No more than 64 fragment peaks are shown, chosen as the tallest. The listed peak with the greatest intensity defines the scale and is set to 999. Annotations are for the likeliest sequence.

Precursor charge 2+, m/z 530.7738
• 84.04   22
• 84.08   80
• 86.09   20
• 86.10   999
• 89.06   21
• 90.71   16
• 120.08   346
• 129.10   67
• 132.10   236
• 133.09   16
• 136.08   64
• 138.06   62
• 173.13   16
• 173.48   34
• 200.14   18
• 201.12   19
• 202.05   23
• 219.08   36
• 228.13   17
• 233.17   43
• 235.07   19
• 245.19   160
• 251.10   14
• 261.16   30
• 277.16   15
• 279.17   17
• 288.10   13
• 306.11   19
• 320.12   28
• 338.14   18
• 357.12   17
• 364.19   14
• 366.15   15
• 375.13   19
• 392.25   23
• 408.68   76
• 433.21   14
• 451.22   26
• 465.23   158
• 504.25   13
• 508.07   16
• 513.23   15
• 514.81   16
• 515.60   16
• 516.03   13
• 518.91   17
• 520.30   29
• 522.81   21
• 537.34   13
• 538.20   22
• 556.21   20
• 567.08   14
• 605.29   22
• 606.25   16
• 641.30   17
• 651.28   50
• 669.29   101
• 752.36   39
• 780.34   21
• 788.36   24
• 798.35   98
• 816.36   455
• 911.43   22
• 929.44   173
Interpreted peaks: 86.10: immonium L/I | 120.08: immonium F | 132.10: y1 | 136.08: immonium Y | 219.08: b2 | 233.17: internal LF-CO | 235.07: internal M[Oxidation]S | 245.19: y2 | 251.10: internal SY | 261.16: internal LF | 277.16: internal YL | 288.10: b3-H2O | 306.11: b3 | 320.12: internal SSY-H2O | 338.14: internal SSY | 364.19: internal SYL | 375.13: b4-H2O | 392.25: y3 | 538.20: b5-H2O | 556.21: b5 | 605.29: b6-CH4SO | 641.30: a6 | 651.28: b6-H2O | 669.29: b6 | 752.36: b7-CH4SO | 788.36: a7 | 798.35: b7-H2O | 816.36: b7 | 911.43: b8-H2O | 929.44: b8
Top candidate: AM[Oxidation]SSYLFII
Confidence: 0.99
Elemental formula: C50H77N9O14S
Error: +1.9 ppm
Share of listed intensity explained: 76%
Backbone bonds with an ion: 6 of 8
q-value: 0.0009
Neutral mass: 1059.533 Da
Order taken from the database: A1-M2, S4-Y5

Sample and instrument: Organism of origin: Homo sapiens. Experimental condition: run type: fraction series; strain: SK-N-MC expressing HLA-A*02:01; material: cells; health: Ewing sarcoma; treatment: interferon gamma; dose: 100 IU/mL; time: 24 h; extract: HLA class I peptides (bb7.2 immunoprecipitation); fraction: 6. Take into account that no protease digestion was applied to these peptides. Instrument: Orbitrap Fusion, HCD.